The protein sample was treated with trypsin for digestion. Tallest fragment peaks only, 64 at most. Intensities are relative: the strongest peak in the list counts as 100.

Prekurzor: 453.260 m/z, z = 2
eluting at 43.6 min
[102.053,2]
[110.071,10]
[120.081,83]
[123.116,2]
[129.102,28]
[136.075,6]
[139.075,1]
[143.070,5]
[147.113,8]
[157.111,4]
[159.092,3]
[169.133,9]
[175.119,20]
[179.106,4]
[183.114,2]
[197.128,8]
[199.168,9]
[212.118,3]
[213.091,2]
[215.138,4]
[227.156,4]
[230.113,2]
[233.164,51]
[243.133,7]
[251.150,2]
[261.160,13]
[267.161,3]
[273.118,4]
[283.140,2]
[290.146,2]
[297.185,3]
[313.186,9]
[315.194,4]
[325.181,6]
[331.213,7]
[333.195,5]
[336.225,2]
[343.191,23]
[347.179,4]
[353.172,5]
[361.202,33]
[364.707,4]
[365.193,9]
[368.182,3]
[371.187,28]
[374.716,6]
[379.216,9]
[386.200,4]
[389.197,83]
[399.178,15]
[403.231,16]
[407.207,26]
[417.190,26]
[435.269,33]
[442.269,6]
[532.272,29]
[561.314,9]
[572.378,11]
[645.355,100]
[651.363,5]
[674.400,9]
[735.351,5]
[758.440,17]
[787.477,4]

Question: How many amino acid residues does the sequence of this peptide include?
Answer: Its length is 7 residues.

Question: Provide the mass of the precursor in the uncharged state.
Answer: 904.505 Da, found by subtracting 1.00728 from the m/z and multiplying the difference by 2.

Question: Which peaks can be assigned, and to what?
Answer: 645.355 is y5, 120.081 is immonium F, 233.164 is a2, 532.272 is y4, 175.119 is y1, 758.440 is y6, 403.231 is y3, 261.160 is b2, 386.200 is y3-NH3, 273.118 is y2-NH3, 290.146 is y2

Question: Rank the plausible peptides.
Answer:
1. FLLEIDR	0.85

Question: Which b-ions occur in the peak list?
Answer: b2.